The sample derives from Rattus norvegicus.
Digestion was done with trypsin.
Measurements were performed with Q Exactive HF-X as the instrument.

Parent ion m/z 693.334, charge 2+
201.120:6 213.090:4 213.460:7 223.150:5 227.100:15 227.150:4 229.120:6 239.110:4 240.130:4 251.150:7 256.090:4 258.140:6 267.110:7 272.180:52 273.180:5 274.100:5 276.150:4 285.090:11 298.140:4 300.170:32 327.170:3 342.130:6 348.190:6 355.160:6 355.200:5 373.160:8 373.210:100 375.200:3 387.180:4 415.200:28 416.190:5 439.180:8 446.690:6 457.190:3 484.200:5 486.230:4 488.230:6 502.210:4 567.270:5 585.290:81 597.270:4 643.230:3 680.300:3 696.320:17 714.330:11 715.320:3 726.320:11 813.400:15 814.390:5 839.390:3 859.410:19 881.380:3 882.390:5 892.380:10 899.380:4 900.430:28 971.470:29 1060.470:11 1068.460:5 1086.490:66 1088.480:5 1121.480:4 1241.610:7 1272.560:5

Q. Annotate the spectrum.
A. 229.120: internal VE, 258.140: y2-18, 272.180: a2, 276.150: y2, 300.170: b2, 342.130: internal EPD, 355.200: y3-18, 373.210: y3, 415.200: b3, 439.180: internal EPDP, 486.230: b4, 488.230: y4, 567.270: y5-18, 585.290: y5, 696.320: y6-18, 714.330: y6, 813.400: y7, 900.430: y8, 971.470: y9, 1086.490: y10, 1272.560: y11

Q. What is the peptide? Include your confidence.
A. LWDASVEPDPEK, probability 99%